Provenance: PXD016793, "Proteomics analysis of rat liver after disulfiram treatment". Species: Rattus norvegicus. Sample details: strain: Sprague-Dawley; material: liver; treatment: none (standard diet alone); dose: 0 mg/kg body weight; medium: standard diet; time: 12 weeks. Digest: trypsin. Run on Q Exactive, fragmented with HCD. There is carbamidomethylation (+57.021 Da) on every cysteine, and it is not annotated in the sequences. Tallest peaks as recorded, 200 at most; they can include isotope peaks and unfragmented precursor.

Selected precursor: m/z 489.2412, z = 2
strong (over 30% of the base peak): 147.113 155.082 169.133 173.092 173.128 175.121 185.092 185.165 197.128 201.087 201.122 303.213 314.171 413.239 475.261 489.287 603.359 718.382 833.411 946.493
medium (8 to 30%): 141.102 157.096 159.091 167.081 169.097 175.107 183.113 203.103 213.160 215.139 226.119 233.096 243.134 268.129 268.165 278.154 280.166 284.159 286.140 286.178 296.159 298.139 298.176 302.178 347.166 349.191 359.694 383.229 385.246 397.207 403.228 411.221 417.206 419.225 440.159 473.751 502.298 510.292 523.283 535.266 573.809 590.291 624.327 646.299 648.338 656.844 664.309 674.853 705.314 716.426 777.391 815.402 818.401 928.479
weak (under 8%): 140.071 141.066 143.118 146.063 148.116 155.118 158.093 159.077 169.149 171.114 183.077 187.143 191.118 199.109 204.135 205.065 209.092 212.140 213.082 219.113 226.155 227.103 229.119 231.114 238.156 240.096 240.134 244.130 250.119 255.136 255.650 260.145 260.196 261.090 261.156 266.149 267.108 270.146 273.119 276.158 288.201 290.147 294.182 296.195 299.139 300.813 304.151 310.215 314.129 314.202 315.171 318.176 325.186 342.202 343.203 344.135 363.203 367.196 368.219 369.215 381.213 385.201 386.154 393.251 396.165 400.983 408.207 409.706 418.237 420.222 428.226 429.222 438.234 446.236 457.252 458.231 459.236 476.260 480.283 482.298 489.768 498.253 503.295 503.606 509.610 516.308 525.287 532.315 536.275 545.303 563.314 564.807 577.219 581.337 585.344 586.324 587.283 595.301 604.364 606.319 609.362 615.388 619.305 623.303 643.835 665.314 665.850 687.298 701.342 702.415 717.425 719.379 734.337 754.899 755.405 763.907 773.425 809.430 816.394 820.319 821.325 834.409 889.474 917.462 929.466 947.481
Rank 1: EALEWAMK - confident
Formula: C44H68N10O13S
Matched intensity: 18%
Cleavages seen: 6 of 7
Precursor neutral mass: 976.468 Da
Order not shown by the fragments: E1-A2
Assigned peaks: y1 at 147.113 | y1 isotope at 148.116 | imm W at 159.091 | a2 at 173.092 | b2-H2O at 183.077 | b2 at 201.087 | y2 at 278.154 | a3 at 286.178 | b3-H2O at 296.159 | b3 at 314.171 | b3 isotope at 315.171 | y3 at 349.191 | y4 at 535.266 | y5-H2O at 646.299 | y5 at 664.309 | y5 isotope at 665.314 | y6 at 777.391
Probably co-isolated: AEIVPVTTTVLDDKGDRK (4+, m/z 490.02): y2 at 303.213 | b4 at 413.239 | y3 at 418.237 | y4 at 475.261 | b5 at 510.292 | y5 at 603.359 | b6 at 609.362 | y6 at 718.382 | y7 at 833.411 | y8 at 946.493